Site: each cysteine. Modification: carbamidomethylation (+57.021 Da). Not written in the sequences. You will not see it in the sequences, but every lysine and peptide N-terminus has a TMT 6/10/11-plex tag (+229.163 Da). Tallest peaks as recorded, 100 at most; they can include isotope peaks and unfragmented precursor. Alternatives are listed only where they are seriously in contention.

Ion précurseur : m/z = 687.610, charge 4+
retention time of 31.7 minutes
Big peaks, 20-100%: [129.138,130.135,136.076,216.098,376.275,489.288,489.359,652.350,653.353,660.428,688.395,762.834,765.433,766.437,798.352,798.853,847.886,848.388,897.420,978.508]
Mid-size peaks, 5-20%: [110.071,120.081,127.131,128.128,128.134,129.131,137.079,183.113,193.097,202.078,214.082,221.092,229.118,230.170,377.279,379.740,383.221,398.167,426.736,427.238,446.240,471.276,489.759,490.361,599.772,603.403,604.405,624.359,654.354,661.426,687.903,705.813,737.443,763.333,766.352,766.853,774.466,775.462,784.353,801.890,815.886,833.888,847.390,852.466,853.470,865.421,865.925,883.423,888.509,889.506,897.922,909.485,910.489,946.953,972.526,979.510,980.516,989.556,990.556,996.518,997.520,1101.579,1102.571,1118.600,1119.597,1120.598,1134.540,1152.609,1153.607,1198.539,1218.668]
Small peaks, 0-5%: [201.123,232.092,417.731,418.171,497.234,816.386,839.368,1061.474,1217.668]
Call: GTTYLSGSVGYSQVETNNGNLK
How sure: 99%
Modifications: only the fixed ones; Elemental formula: C113[13C]8H193N29[15N]2O41; Explained intensity: 59%; Bond coverage: 16 of 21; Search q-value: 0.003; Measured neutral mass: 2746.411 Da
Peak annotations: 376.275 (y1 +K); 489.359 (y2 +L); 603.403 (y3 +N); 660.428 (y4 +G); 774.466 (y5 +N); 888.509 (y6 +N); 989.556 (y7 +T); 1118.600 (y8 +E); 1217.668 (y9 +V); 489.288 (b3 +GTT); 652.350 (b4 +Y); 765.433 (b5 +L); 852.466 (b6 +S); 909.485 (b7 +G); 996.518 (b8 +S); 1152.609 (b10 +VG); 972.526 (y7-NH3); 1101.579 (y8-NH3); 471.276 (b3-H2O); 978.508 (b8-H2O); 624.359 (a4); 737.443 (a5); 183.113 (int LS-H2O); 193.097 (int GY-CO); 201.123 (int LS); 214.082 (int SGS-H2O); 216.098 (int SQ); 221.092 (int GY); 229.118 (int VE); 232.092 (int SGS); 136.076 (immonium Y); 230.170 (tag ion); 127.131 (reporter ion); 128.128 (reporter ion); 128.134 (reporter ion); 129.131 (reporter ion); 129.138 (reporter ion); 130.135 (reporter ion); 137.079 (immonium Y isotope); 377.279 (y1 isotope); 490.361 (y2 isotope); 604.405 (y3 isotope); 653.353 (b4 isotope); 654.354 (b4 2nd isotope); 661.426 (y4 isotope); 766.437 (b5 isotope); 775.462 (y5 isotope); 853.470 (b6 isotope); 889.506 (y6 isotope); 910.489 (b7 isotope); 979.510 (b8-H2O isotope); 980.516 (b8-H2O 2nd isotope); 990.556 (y7 isotope); 997.520 (b8 isotope); 1119.597 (y8 isotope); 1120.598 (y8 2nd isotope); 1153.607 (b10 isotope); 1218.668 (y9 isotope)

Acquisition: Sampled organism(s): Chryseobacterium sp. P567. A doxycycline-degrading bacterium, Chryseobacterium sp. WX1, was studied to understand the molecular basis of doxycycline degradation. Cells were grown in triplicate in degradation medium with or without doxycycline (50 mg/L) for 24 h, and proteomes were compared by TMT-labelled quantitative proteomics, with the pooled TMT sample fractionated into 14 runs. The sample: strain: WX1; material: cells; time: 24 h; medium: doxycycline degradation medium. The proteins underwent trypsin digestion. Mass spectrometer Orbitrap Exploris 480, fragmentation HCD.